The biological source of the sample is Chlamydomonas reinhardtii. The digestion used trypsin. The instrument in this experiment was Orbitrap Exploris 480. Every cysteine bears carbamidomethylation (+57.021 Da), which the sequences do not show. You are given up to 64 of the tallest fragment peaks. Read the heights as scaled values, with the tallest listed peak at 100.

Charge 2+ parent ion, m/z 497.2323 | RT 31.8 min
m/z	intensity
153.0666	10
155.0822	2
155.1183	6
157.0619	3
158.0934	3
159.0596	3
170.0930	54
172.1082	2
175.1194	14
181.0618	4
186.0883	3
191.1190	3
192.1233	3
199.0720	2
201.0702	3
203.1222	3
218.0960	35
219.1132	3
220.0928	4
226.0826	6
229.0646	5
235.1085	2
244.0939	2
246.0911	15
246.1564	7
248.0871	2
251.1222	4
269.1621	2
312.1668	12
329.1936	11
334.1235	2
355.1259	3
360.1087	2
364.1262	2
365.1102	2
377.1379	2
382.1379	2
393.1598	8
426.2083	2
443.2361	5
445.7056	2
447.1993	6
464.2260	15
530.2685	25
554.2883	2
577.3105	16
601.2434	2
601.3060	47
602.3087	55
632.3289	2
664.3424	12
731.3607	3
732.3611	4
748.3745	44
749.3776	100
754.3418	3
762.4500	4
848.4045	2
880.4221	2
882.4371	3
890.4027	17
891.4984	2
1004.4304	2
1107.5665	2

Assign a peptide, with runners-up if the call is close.
NMFASNPGR (secure)

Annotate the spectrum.
m/z 601.3060: y(6)
m/z 748.3745: y(7)
m/z 218.0960: a(2)
m/z 530.2685: y(5)
m/z 246.0911: b(2)
m/z 175.1194: y(1)
m/z 312.1668: y(3)-NH3
m/z 329.1936: y(3)
m/z 393.1598: b(3)
m/z 229.0646: b(2)-NH3
m/z 443.2361: y(4)
m/z 158.0934: y(1)-NH3
m/z 426.2083: y(4)-NH3

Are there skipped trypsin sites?
Count: 0.